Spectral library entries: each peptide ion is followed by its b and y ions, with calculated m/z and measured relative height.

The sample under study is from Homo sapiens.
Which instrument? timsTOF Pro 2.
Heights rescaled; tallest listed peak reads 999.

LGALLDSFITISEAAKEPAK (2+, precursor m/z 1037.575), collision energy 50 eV
355.234 → 384 b4
468.318 → 166 b5
572.340 → 999 y5
583.345 → 128 b6
643.377 → 717 y6
670.377 → 333 b7
930.489 → 154 y9
1043.573 → 794 y10
1144.621 → 333 y11
1144.661 → 461 b11
1404.773 → 474 y13
1431.773 → 128 b14
1491.805 → 179 y14
1606.832 → 320 y15

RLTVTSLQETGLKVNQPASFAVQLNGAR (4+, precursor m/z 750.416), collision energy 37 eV
371.240 → 562 b3
379.219 → 104 y7++
417.220 → 666 y4
470.309 → 770 b4
514.790 → 999 b9++
530.305 → 291 y5
571.356 → 500 b5
593.825 → 427 b11++
658.363 → 926 y6
658.388 → 281 b6
757.432 → 989 y7
763.949 → 125 b14++
771.472 → 270 b7
820.970 → 635 b15++
828.469 → 250 y8
884.999 → 208 b16++
1012.560 → 250 b19++
1028.573 → 125 b9
1062.569 → 635 y10
1086.095 → 156 b20++
1133.606 → 281 y11
1358.718 → 291 y13

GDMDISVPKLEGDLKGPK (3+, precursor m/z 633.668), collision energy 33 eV
301.187 → 384 y3
304.096 → 89 b3
419.123 → 571 b4
532.207 → 330 b5
542.366 → 98 y5
542.822 → 482 y10++
591.348 → 999 y11++
640.882 → 187 y12++
684.398 → 98 y13++
714.414 → 277 y7
740.940 → 714 y14++
798.454 → 366 y15++
843.457 → 187 y8
863.974 → 241 y16++
943.455 → 401 b9
956.541 → 366 y9
1084.636 → 89 y10
1181.689 → 357 y11

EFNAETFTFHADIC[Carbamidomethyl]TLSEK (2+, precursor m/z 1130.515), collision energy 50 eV
363.187 → 311 y3
391.161 → 621 b3
462.198 → 269 b4
577.319 → 185 y5
591.241 → 319 b5
839.357 → 277 b7
850.434 → 999 y7
940.405 → 227 b8
965.461 → 92 y8
1036.498 → 227 y9
1173.557 → 218 y10
1224.532 → 386 b10
1295.569 → 92 b11
1320.625 → 252 y11
1421.673 → 437 y12
1568.741 → 84 y13
1669.789 → 84 y14